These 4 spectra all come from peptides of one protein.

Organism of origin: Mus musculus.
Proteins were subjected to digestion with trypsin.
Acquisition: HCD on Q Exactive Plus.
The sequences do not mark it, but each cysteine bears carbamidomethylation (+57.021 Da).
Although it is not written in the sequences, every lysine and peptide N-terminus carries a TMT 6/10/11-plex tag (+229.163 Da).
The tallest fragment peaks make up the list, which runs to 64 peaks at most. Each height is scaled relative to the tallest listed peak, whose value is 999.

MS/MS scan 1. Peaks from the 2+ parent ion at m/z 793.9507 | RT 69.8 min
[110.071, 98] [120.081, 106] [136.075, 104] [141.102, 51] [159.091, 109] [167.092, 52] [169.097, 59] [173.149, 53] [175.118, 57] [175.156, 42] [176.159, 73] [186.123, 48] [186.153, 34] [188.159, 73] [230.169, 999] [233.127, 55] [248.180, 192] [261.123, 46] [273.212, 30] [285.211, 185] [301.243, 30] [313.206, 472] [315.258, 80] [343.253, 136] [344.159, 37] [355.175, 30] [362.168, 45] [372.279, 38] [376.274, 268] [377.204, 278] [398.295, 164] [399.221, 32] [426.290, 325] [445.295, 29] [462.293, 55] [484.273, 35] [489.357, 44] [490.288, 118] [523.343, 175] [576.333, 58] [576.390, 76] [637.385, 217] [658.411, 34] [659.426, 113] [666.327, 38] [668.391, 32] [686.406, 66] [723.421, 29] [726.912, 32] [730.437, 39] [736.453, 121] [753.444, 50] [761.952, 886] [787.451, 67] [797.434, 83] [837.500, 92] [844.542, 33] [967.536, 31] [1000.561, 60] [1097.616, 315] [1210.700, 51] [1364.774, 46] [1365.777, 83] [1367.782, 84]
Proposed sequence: M(ox)LPYTVNFK
Certainty: 99%
Ions assigned: 120.081 immonium F, 136.075 immonium Y, 230.169 cleaved tag, 344.159 PYT-H2O internal, 362.168 PYT internal, 376.274 y1, 377.204 b1, 426.290 b2-CH4SO, 462.293 a2, 490.288 b2, 523.343 y2, 637.385 y3, 686.406 b4-CH4SO, 736.453 y4, 761.952 prec-CH4SO^2, 787.451 b5-CH4SO, 837.500 y5, 1000.561 y6, 1097.616 y7, 1210.700 y8

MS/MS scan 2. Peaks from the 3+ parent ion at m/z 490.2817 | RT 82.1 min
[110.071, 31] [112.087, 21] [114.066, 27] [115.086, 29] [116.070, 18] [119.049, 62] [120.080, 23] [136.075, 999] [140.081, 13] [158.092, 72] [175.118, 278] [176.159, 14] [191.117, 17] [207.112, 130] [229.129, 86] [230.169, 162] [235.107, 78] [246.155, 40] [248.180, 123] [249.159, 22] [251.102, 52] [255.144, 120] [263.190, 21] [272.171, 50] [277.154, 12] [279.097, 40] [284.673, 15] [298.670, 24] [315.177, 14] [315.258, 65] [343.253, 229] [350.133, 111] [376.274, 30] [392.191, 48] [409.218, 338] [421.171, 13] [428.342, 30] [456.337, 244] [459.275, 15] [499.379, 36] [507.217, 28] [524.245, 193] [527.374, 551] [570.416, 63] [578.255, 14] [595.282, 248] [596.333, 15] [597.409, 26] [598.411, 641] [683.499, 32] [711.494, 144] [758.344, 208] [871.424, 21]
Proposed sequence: LIAAIYADYAR
Certainty: 99%
Ions assigned: 112.087 immonium R-NH3, 136.075 immonium Y, 158.092 y1-NH3, 175.118 y1, 207.112 YA-CO internal, 229.129 y2-NH3, 230.169 cleaved tag, 235.107 YA internal, 246.155 y2, 249.159 IY-CO internal, 251.102 DY-CO internal, 277.154 IY internal, 279.097 DY internal, 315.258 a1, 343.253 b1, 350.133 YAD internal, 392.191 y3-NH3, 409.218 y3, 421.171 ADYA internal, 428.342 a2, 456.337 b2, 499.379 a3, 507.217 y4-NH3, 524.245 y4, 527.374 b3, 570.416 a4, 578.255 y5-NH3, 595.282 y5, 598.411 b4, 683.499 a5, 711.494 b5, 758.344 y6, 871.424 y7

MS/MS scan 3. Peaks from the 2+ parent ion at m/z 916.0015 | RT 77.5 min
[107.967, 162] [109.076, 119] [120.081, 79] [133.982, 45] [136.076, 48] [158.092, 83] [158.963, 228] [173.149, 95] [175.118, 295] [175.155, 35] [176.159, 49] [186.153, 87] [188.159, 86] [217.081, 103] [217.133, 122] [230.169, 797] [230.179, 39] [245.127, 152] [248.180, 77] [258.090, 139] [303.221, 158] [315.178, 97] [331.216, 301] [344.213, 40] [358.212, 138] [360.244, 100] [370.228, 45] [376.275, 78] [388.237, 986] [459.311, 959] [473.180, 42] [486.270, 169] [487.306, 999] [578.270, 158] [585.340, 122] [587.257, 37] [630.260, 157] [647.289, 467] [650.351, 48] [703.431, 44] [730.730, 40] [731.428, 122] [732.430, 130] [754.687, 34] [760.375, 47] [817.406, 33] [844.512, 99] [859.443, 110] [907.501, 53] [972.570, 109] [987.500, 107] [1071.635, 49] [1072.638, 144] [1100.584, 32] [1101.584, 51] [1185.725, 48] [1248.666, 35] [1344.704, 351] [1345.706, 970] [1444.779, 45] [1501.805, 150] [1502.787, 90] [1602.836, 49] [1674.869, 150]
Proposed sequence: TGVPFLQVIPCSQR
Certainty: 99%
Ions assigned: 120.081 immonium F, 158.092 y1-NH3, 175.118 y1, 217.133 PF-CO internal, 230.169 cleaved tag, 245.127 PF internal, 258.090 PC internal, 303.221 a1, 331.216 b1, 358.212 PFL internal, 360.244 a2, 370.228 b2-H2O, 388.237 b2, 459.311 a3, 473.180 PCSQ internal, 486.270 PFLQ internal, 487.306 b3, 585.340 PFLQV internal, 630.260 y5-NH3, 647.289 y5, 703.431 a5, 731.428 b5, 760.375 y6, 844.512 b6, 859.443 y7, 972.570 b7, 987.500 y8, 1071.635 b8, 1100.584 y9, 1344.704 y11

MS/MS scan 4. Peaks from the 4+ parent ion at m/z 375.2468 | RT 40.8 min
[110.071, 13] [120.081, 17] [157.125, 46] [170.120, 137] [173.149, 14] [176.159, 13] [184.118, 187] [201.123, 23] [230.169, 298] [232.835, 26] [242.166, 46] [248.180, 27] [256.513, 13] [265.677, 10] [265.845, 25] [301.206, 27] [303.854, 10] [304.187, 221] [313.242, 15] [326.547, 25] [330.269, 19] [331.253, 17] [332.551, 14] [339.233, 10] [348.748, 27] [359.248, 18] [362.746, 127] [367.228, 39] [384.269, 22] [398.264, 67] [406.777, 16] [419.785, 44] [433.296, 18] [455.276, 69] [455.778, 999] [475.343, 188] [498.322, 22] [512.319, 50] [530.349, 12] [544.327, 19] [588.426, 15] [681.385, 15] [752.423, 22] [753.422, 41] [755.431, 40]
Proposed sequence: HKADIVK
Certainty: 98%
Ions assigned: 110.071 immonium H, 184.118 b1^2, 230.169 cleaved tag, 242.166 b2^3, 265.845 b3^3, 304.187 b4^3, 339.233 a1, 359.248 y1-NH3, 362.746 b2^2, 367.228 b1, 398.264 b3^2, 455.778 b4^2, 475.343 y2, 512.319 b5^2, 544.327 KAD internal, 588.426 y3

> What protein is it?
WD repeat-containing protein 11 (Wdr11, Q8K1X1).

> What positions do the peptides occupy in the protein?
MLPYTVNFK (1-9), HKADIVK (60-66), TGVPFLQVIPCSQR (287-300), LIAAIYADYAR (1174-1184).

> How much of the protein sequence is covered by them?
The sequence coverage is 41 of 1223 residues, equal to 3%.